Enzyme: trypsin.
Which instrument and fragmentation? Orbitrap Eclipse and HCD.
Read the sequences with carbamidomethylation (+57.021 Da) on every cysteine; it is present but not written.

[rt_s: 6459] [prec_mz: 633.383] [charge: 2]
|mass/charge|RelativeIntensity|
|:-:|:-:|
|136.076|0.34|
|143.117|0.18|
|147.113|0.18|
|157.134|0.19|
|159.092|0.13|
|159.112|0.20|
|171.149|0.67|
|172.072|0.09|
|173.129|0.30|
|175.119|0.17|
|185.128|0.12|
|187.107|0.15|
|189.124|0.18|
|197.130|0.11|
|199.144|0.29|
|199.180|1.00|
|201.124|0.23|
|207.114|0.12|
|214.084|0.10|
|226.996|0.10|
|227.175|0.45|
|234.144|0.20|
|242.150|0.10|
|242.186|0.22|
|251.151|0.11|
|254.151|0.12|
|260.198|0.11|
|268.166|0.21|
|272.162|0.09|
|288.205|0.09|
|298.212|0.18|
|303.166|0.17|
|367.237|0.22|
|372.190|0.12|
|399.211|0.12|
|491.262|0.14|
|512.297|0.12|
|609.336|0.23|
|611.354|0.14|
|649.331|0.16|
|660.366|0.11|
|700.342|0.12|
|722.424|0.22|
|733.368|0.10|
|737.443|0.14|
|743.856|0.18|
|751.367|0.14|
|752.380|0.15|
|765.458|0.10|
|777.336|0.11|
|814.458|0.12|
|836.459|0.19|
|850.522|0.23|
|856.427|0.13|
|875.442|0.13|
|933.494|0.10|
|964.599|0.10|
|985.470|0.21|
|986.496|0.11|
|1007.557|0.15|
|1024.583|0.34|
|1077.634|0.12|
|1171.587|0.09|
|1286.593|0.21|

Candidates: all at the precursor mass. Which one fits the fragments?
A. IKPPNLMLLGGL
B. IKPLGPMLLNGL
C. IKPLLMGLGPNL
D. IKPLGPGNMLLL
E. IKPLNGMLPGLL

Answer: B
Matched b and y ions: 4 for A, 9 for B, 3 for C, 4 for D and 3 for E.

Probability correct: 0.99
Interpreted peaks: 189.124: y2+ | 242.186: b2+ | 303.166: y3+ | 660.366: y6+ | 737.443: b7+ | 814.458: y8+ | 850.522: b8+ | 1007.557: y10-NH3+ | 1024.583: y10+ | 1077.634: b10+